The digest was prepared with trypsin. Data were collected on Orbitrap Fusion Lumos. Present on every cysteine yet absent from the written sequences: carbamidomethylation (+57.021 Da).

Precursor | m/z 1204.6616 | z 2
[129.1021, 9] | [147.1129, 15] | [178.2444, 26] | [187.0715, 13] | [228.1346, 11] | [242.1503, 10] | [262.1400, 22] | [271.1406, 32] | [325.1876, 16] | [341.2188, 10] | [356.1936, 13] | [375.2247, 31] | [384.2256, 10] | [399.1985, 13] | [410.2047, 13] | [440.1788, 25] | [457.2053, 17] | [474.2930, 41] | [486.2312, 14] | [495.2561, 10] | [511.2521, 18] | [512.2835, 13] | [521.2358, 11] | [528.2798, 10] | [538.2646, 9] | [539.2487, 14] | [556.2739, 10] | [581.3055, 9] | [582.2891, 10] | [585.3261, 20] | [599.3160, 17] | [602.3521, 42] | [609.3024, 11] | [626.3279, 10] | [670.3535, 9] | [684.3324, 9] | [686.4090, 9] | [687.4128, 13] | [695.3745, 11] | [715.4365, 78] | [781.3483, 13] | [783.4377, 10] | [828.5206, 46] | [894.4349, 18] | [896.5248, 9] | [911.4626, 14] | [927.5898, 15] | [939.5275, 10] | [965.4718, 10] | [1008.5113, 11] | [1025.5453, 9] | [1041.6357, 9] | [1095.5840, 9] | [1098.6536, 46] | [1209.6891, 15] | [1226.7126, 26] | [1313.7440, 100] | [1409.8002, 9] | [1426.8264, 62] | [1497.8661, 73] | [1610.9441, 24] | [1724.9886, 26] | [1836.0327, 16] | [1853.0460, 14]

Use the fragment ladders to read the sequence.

For the precursor at m/z 1204.6616 in charge state 2+, the neutral mass is 2407.309 Da.

y-ion ladder, read starting at the C-terminus, from H2O plus a proton (19.018):
y1 147.1129: +128.0951 = K
y2 262.1400: +115.0271 = D
y3 375.2247: +113.0847 = L/I
y4 474.2930: +99.0683 = V
y5 602.3521: +128.0591 = Q
y6 715.4365: +113.0844 = L/I
y7 828.5206: +113.0841 = L/I
y8 927.5898: +99.0692 = V
y9 1041.6357: +114.0459 = N
y10 1098.6536: +57.0179 = G
y11 1226.7126: +128.0590 = Q
y12 1313.7440: +87.0314 = S
y13 1426.8264: +113.0824 = L/I
y14 1497.8661: +71.0397 = A
y15 1610.9441: +113.0780 = L/I
y16 1724.9886: +114.0445 = N
y17 1853.0460: +128.0574 = Q
Last y ion to whole peptide (MH+): 555.27 = an unread stretch

b ions, from the N-terminus, starting at a proton (1.007):
b? 187.0715: +186.0642 = maybe W, or A + D, or E + G; order not shown
b? 457.2053: +270.1338 = maybe N + R; order not shown
b? 556.2739: +99.0686 = V
b? 684.3324: +128.0585 = Q
b? 911.4626: +227.1302 = maybe A + R, or L/I + N, or Q + V; order not shown
b? 1095.5840: +184.1214 = maybe A + L/I; order not shown

Reading, N- to C-terminus: <gap 186.0642><gap 270.1338>VQNLALSQGNVLLQVLDK (unresolved stretches are given as masses). Read L as L or I.

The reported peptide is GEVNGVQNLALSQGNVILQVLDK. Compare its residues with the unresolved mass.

186.0642 Da is GE, whose residues add up to 186.064.
270.1338 Da is VNG, whose residues add up to 270.133.
The peptide's calculated mass is 2407.307 Da.

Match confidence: 99%
Assigned peaks:
- y1, 147.1129
- y2, 262.1400
- y3, 375.2247
- y4, 474.2930
- y5, 602.3521
- y6, 715.4365
- y7, 828.5206
- y8, 927.5898
- y9, 1041.6357
- y10, 1098.6536
- y11, 1226.7126
- y12, 1313.7440
- y13, 1426.8264
- y14, 1497.8661
- y15, 1610.9441
- y16, 1724.9886
- y17, 1853.0460
- b2, 187.0715
- b5, 457.2053
- b6, 556.2739
- b7, 684.3324
- b9, 911.4626
- b11, 1095.5840
- y1-H2O, 129.1021
- y5-NH3, 585.3261
- y11-NH3, 1209.6891
- y13-NH3, 1409.8002
- y17-NH3, 1836.0327
- b5-NH3, 440.1788
- b6-H2O, 538.2646
- b6-NH3, 539.2487
- b8-NH3, 781.3483
- b9-NH3, 894.4349
- b10-NH3, 965.4718
- a6, 528.2798
- internal VQ, 228.1346
- internal LQ, 242.1503
- internal VNG, 271.1406
- internal LQV, 341.2188
- internal QNL, 356.1936
- internal GNVI, 384.2256
- internal NGVQ, 399.1985